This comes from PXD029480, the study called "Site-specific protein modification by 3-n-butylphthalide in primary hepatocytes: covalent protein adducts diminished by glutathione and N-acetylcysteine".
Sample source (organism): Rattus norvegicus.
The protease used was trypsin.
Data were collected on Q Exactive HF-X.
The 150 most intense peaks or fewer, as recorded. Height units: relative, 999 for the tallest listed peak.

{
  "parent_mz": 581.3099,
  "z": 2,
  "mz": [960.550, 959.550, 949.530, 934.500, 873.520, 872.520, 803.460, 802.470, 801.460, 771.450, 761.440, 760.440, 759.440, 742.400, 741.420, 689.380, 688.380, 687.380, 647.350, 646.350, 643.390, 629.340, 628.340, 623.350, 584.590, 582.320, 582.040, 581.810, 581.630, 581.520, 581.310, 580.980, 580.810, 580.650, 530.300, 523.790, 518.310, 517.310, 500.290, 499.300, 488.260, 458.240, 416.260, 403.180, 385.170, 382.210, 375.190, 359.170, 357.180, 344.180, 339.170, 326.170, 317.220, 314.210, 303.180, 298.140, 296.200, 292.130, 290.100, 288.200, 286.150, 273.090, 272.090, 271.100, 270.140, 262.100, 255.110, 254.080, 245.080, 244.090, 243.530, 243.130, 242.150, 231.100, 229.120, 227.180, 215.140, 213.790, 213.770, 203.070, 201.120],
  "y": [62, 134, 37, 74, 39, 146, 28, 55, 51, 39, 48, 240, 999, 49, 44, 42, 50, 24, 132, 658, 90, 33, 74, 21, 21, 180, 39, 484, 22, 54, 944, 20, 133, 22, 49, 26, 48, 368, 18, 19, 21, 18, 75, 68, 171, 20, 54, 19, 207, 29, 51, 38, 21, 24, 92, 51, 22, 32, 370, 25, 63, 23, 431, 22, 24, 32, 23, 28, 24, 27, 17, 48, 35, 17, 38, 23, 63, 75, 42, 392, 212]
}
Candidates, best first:
1) SDSILETLQR - 0.99
Chemical formula: C48H84N14O19 | Precursor mass error: +1.3 ppm | Bonds covered: 7 of 9 | Source protein: NADH dehydrogenase [ubiquinone] flavoprotein 2, mitochondrial (Ndufv2, P19234) | Protein's organism: Rattus norvegicus | Precursor neutral mass: 1160.605 Da
Ion assignments:
303.180	y2
416.260	y3
517.310	y4
646.350	y5
759.440	y6
872.520	y7
959.550	y8
203.070	b2
290.100	b3
403.180	b4
286.150	y2-NH3
499.300	y4-H2O
500.290	y4-NH3
628.340	y5-H2O
741.420	y6-H2O
742.400	y6-NH3
272.090	b3-H2O
385.170	b4-H2O
262.100	a3
375.190	a4
581.310	precursor 2+
215.140	int(TL)
231.100	int(ET)
242.150	int(LQ)
314.210	int(SIL)
326.170	int(LET-H2O)
344.180	int(LET)
518.310	y4 iso1
581.810	precursor 2+ iso1
629.340	y5-H2O iso1
647.350	y5 iso1
760.440	y6 iso1
761.440	y6 iso2
873.520	y7 iso1
960.550	y8 iso1